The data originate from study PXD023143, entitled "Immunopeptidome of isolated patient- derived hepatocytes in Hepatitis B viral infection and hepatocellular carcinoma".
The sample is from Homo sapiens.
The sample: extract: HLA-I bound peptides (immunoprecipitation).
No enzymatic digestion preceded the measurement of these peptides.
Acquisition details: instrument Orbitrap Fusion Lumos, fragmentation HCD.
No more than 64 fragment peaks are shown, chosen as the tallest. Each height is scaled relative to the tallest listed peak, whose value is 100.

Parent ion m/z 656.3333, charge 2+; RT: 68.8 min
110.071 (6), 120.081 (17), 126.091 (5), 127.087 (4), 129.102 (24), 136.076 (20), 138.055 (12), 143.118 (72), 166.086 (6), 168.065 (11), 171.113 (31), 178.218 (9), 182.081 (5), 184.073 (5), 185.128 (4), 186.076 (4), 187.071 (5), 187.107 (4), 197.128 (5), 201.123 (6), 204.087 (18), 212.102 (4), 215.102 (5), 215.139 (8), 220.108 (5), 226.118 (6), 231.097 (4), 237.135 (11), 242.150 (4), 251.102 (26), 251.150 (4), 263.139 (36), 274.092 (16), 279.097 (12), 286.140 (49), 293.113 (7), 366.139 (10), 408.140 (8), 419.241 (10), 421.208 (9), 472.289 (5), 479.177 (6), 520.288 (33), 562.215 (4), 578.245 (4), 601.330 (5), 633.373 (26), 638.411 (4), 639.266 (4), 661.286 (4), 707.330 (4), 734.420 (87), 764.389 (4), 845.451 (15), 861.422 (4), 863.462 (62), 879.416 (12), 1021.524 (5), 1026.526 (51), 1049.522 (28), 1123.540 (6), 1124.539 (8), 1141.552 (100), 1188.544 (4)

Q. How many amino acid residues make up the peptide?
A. 11 amino acid residues.

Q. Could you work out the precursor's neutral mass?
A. Mass (neutral) 1310.652 Da, computed as (m/z − 1.00728) × 2.

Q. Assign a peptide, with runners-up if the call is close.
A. AVDYETLTRPF - very strong, 99%

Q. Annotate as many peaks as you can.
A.
y(9) 1141.552
y(6) 734.420
a(2) 143.118
y(7) 863.462
y(8) 1026.526
b(3) 286.140
y(2) 263.139
y(4) 520.288
b(2) 171.113
b(9) 1049.522
y(5) 633.373
internal DY-28 251.102
imm Y 136.076
imm F 120.081
y(7)-18 845.451
internal DY 279.097
y(3) 419.241
internal TL 215.139
y(9)-18 M+1 1124.539
internal DYE 408.140
internal YE 293.113
y(9)-18 1123.540
y(1) 166.086
internal TLTR 472.289
internal VD 215.102
a(9) 1021.524
internal TL-18 197.128
b(5) 578.245
internal VD-28 187.107
b(6)-18 661.286
internal ET 231.097